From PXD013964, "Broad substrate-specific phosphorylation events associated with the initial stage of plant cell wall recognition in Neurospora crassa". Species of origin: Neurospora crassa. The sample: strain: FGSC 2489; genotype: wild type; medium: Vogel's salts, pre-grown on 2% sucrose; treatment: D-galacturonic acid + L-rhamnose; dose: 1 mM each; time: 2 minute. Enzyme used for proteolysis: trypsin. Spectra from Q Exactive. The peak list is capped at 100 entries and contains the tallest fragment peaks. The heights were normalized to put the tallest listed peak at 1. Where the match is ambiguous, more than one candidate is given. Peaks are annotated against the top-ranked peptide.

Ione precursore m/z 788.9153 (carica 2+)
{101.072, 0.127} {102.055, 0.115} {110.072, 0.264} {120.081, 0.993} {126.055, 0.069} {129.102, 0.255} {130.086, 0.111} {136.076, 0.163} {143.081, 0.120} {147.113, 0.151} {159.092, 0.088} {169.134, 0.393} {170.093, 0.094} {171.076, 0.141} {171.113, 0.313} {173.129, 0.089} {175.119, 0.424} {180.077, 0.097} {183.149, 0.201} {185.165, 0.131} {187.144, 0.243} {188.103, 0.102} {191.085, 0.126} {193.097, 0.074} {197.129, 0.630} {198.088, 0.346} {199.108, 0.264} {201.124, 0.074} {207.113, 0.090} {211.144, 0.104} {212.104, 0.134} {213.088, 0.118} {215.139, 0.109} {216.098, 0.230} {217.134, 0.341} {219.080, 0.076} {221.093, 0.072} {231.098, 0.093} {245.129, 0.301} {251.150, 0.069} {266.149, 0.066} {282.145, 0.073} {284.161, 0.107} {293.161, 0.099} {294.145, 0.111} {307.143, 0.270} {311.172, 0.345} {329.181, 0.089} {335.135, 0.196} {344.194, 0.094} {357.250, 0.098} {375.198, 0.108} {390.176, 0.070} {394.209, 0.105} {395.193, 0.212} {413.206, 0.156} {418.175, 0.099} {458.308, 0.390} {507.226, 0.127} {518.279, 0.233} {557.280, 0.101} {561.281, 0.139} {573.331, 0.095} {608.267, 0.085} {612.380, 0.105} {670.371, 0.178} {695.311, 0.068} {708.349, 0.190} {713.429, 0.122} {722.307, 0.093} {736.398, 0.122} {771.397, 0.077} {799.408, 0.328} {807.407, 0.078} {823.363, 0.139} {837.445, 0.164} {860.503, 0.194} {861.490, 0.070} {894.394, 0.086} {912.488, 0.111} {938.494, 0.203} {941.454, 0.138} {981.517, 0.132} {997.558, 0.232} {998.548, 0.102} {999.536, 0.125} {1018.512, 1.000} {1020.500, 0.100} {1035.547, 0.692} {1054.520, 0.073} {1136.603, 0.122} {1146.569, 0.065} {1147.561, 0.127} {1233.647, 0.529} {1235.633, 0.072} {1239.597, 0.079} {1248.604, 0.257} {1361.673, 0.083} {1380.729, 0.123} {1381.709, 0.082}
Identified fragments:
mz,ion
175.12,y1+ +R
458.31,y4+ +AIV
573.33,y5+ +D
736.40,y6+ +Y
837.45,y7+ +T
938.49,y8+ +T
1035.55,y9+ +P
518.28,y9++
1136.60,y10+ +T
1233.65,y11+ +P
1380.73,y12+ +F
197.13,b2+ +VP
344.19,b3+ +F
1018.51,y9-NH3+
169.13,a2+
120.08,immonium F
136.08,immonium Y
ID: VPFPTPTTYDAIVR
Reliability: very likely
Other possibilities: none close
Modified residues: none
Chemical formula: C74H113N17O21
Mass error: -8.6 ppm
Share of listed intensity explained: 36%
Cleavages seen: 10 of 13
From protein: NADPH--cytochrome P450 reductase (cprA, Q7SEI4)
Location: 353-366
Order not shown by the fragments: V1-P2, A11-V13